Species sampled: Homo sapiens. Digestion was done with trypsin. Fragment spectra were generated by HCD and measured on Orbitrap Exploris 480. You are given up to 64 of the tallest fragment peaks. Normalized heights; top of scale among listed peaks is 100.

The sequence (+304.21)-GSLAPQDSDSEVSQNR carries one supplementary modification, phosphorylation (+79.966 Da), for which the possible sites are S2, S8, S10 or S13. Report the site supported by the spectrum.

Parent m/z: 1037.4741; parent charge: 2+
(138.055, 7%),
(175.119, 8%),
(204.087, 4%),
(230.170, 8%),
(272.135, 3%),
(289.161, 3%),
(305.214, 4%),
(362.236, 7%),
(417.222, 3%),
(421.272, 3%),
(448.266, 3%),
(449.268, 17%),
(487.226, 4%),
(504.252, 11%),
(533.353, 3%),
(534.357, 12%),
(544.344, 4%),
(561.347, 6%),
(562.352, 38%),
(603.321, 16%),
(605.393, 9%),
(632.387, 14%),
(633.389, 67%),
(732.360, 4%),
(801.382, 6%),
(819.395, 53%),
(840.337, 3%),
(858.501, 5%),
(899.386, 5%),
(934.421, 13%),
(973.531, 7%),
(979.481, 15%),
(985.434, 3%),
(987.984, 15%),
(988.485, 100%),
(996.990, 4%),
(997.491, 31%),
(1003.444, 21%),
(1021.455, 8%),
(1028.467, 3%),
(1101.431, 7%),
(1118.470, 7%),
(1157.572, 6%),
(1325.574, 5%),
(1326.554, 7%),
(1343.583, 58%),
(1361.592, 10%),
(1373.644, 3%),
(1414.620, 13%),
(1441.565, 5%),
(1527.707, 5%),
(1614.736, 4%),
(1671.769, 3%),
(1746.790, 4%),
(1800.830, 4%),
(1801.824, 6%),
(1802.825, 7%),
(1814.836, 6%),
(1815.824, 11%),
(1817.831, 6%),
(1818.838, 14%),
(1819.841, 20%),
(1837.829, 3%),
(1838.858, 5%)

S8 bears the modification, and the peptide is (+304.21)-GSLAPQDS(+79.97)DSEVSQNR. The modification must be on S8, not on S10, to fit y7 at 819.395 and y8 at 934.421. When tested against y5 at 603.321, y7 at 819.395 and y8 at 934.421, the placement at S8 holds and the placement at S13 does not. What is seen for b2 at 449.268, b3 at 562.352 and b4 at 633.389 fits S8 and does not fit S2.

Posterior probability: 99%
Peak labels: y1 175.12, y2-NH3 272.14, y2 289.16, intact tag 305.21, b1 362.24, y3 417.22, a2 421.27, b2 449.27, y4-NH3 487.23, y4 504.25, a3 534.36, b3-H2O 544.34, b3 562.35, y5 603.32, a4 605.39, b4 633.39, y6 732.36, y7-H2O 801.38, y7 819.40, b6 858.50, y8 934.42, b7 973.53, p-H3PO4++ 988.49, y9-H3PO4 1003.44, p-H2O++ 1028.47, y9 1101.43, y10-H3PO4 1118.47, b9-H3PO4 1157.57, y12-H3PO4 1343.58, b11-H3PO4 1373.64, y13-H3PO4 1414.62, y12 1441.57, y14-H3PO4 1527.71, y15-H3PO4 1614.74